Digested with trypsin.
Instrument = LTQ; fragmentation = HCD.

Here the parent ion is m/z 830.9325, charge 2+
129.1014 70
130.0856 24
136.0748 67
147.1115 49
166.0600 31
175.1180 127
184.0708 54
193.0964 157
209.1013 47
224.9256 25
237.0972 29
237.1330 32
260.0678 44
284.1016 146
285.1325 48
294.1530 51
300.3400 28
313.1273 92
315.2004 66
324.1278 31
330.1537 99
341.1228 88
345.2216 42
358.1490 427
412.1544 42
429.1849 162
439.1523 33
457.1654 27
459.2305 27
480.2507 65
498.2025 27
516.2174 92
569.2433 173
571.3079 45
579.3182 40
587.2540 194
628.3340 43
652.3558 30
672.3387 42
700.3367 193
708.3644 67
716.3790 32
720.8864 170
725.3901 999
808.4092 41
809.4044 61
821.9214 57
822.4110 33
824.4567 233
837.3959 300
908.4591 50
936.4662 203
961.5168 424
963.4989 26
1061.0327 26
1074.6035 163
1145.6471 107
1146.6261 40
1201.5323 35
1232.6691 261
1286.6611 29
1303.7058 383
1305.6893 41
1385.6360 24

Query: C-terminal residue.
R, that is, arginine.

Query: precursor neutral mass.
1659.850 Da; that is (m/z − 1.00728) times 2.

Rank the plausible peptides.
#1 [Carbamidomethyl]-YHASAIHVPGPEVAR | 85%
#2 other | 15%

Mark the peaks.
- 136.0748: Imm-Y
- 175.1180: y1
- 193.0964: a1
- 209.1013: internal-HA
- 237.1330: internal-HV
- 330.1537: a2
- 345.2216: y3
- 358.1490: b2
- 429.1849: b3
- 498.2025: b4-H2O
- 516.2174: b4
- 569.2433: b5-H2O
- 587.2540: b5
- 628.3340: y6
- 652.3558: y13 2+
- 672.3387: a6
- 700.3367: b6
- 720.8864: y14 2+
- 725.3901: y7
- 809.4044: a7
- 821.9214: precursor-H2O 2+
- 822.4110: precursor-NH3 2+
- 824.4567: y8
- 837.3959: b7
- 936.4662: b8
- 961.5168: y9
- 1074.6035: y10
- 1145.6471: y11
- 1232.6691: y12
- 1303.7058: y13

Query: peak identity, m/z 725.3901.
Ion: y7. m/z: 725.3901. Corresponds to the last 7 residues (PGPEVAR), charge 1+.